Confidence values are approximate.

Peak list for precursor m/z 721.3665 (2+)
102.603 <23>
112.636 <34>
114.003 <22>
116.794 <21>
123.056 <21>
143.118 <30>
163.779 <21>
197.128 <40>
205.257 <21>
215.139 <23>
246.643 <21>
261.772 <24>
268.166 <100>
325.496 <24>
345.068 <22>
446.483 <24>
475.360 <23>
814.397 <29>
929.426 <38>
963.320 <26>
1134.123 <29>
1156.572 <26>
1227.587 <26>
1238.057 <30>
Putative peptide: ITAVQDNLNNPDK 90%
Elemental formula: C60H100N18O23
Matched intensity: 40%
Backbone bonds with an ion: 4 of 12
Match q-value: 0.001
From protein: Uncharacterized protein (NVIE_004550, A0A060HD33)
Residues: 70-82
Protein's organism: Nitrososphaera viennensis
Order not fixed by the main ion series: I1-T2, V4-Q5, N7-K13
Fragment ions: 814.397 = y7, 929.426 = y8, 1156.572 = y10, 1227.587 = y11, 215.139 = b2, 197.128 = b2-H2O, 268.166 = b3-H2O

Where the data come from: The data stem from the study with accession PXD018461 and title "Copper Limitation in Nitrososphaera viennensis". The sample comes from Nitrososphaera viennensis EN76. The protease used was trypsin. Data were collected on Q Exactive Plus. The peak lists were processed by MaxQuant, which moves fragments of known charge to their 1+ m/z.